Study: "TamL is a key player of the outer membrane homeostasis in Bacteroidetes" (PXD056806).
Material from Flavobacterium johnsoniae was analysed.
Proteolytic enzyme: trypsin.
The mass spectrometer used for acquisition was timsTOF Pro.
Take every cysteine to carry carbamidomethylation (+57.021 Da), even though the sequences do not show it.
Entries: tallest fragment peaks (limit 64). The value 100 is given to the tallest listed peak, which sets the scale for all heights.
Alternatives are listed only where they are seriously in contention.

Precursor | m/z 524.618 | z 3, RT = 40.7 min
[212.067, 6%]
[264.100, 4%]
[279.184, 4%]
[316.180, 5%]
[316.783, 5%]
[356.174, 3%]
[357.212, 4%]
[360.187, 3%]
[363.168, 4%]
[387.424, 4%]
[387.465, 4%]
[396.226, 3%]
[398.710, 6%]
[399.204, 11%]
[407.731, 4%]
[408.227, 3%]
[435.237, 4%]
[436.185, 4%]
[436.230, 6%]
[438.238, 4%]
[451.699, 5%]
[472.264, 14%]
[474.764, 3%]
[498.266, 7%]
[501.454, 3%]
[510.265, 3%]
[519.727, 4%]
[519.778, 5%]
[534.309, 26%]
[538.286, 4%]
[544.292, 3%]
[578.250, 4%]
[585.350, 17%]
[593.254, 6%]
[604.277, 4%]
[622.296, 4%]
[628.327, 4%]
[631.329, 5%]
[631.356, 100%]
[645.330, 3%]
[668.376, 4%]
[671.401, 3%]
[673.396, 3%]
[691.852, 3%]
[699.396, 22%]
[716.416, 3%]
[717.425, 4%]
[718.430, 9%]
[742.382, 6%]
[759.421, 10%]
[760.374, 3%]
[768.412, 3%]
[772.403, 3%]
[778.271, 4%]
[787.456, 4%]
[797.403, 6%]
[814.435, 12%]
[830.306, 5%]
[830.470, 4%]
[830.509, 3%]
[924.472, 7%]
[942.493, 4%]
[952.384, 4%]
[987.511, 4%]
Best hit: FRPALNNQPVYPR 99%
Chemical formula: C72H110N22O18 | Theoretical neutral mass: 1570.8368 Da | Explained intensity: 52% | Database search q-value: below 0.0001 | Protein: Probable oxidoreductase, LLM family (SAMN05444388_104266, A0A1M6UST1) | Protein's organism: Flavobacterium johnsoniae | Measured neutral mass: 1570.832 Da | Order not shown by the fragments: F1-A4, Y11-R13
Marked peaks: y5 2+ at 316.180, internal PALN at 396.226, b7-NH3 2+ at 398.710, y3 at 435.237, b4 at 472.264, internal PALNN at 510.265, b9 2+ at 519.778, y4 at 534.309, b5 at 585.350, y5 at 631.356, a6 at 671.401, b6 at 699.396, y6-NH3 at 742.382, y6 at 759.421, b8-NH3 at 924.472, y8 at 987.511